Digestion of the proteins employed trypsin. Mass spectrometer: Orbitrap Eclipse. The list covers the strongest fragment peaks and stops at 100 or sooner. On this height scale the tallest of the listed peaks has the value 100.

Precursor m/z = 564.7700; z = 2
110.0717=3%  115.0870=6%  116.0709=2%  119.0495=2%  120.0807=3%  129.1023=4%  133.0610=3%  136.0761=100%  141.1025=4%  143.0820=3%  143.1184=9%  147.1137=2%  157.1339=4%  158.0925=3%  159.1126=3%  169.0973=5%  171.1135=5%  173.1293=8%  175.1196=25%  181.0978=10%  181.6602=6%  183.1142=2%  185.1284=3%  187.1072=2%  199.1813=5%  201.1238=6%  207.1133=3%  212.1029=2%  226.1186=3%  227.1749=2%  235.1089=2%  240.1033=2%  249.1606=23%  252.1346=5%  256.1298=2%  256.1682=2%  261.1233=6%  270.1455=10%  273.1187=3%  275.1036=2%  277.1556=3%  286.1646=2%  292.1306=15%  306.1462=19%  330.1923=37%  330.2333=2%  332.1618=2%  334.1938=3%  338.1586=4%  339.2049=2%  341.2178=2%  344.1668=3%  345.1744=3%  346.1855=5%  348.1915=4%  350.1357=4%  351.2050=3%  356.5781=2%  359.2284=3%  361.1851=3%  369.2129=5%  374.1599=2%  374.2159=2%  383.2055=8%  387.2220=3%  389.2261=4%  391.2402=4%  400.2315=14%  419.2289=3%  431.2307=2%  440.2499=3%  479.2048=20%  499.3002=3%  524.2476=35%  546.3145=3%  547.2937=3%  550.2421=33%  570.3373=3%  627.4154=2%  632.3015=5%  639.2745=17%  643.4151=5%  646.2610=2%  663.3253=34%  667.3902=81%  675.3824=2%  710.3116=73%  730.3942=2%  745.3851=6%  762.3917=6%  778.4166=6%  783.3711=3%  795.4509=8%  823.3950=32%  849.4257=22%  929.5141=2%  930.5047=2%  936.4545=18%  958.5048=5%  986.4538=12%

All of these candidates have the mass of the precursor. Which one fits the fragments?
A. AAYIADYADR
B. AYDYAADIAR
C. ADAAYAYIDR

Candidate A: AAYIADYADR. Matched b and y ions per candidate: 10 for A, 3 for B and 1 for C.

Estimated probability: 0.99
Peak assignments: {"115.0870": "a2", "136.0761": "immonium Y", "143.0820": "b2", "158.0925": "y1-NH3", "175.1196": "y1", "273.1187": "y2-NH3", "306.1462": "b3", "348.1915": "AYI internal", "350.1357": "ADY internal", "361.1851": "y3", "419.2289": "b4", "524.2476": "y4", "639.2745": "y5", "710.3116": "y6", "823.3950": "y7", "986.4538": "y8"}